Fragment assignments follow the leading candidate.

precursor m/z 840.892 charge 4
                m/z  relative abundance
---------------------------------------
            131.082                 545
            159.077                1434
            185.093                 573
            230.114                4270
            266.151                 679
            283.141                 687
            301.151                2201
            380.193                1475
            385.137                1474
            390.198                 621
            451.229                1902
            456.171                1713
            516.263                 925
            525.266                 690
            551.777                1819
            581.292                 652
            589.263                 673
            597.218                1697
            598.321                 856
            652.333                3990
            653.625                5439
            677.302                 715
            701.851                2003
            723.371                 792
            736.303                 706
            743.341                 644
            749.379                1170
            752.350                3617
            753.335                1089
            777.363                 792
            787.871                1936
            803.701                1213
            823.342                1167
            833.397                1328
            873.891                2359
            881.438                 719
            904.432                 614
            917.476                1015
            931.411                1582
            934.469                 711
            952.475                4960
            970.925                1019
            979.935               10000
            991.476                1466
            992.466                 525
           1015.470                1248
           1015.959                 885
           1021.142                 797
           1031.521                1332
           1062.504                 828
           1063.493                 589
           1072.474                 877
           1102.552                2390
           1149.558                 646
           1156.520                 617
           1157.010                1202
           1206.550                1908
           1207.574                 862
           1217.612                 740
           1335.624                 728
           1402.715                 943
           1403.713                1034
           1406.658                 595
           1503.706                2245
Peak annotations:
131.08 → a2
159.08 → b2
230.11 → b3
266.15 → internal APP
283.14 → b4-H2O
301.15 → b4
380.19 → b5-H2O
385.14 → internal PDGD
390.20 → y3
451.23 → internal PPANA
456.17 → internal PDGDA
516.26 → b11-H2O^2
525.27 → b11^2
581.29 → internal PPKEE
652.33 → internal PPKEEA
653.63 → y20^3
677.30 → y21^3
701.85 → b15^2
743.34 → y15-H2O^2
752.35 → y15^2
787.87 → y16^2
803.70 → y25^3
833.40 → y7
873.89 → y18^2
881.44 → b9
904.43 → y8
931.41 → y19^2
934.47 → b10-H2O
952.48 → b10
970.93 → y20-H2O^2
979.94 → y20^2
991.48 → y9
1015.47 → y21^2
1031.52 → b11-H2O
1062.50 → y10
1072.47 → y22^2
1149.56 → y11
1156.52 → y24^2
1206.55 → y12
1217.61 → b13
1335.62 → y13
1402.72 → b15
1403.71 → b15 iso1
1406.66 → y14
1503.71 → y15
Best candidate: SAAAPPKEEAPPANAPDGDAPAEGSASAGEKENEK
Confidence: 0.99
Modifications: none; Theoretical neutral mass: 3359.5390 Da; Share of listed intensity explained: 80%; Backbone bonds with an ion: 22 of 34; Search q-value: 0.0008; Organism: Danio rerio; Order not fixed by the main ion series: S1-A2, P5-E9, P12-A13, G18-D19, G29-E32, N33-K35

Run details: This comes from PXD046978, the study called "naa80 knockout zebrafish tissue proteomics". The analysed material came from Danio rerio. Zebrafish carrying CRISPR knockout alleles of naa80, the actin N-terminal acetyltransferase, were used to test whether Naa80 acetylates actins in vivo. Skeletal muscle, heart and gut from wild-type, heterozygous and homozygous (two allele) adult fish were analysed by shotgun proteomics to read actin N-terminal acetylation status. The sample: material: gut; genotype: wild type. Enzyme used for proteolysis: trypsin. MS/MS on Orbitrap Exploris 480, fragmentation by HCD.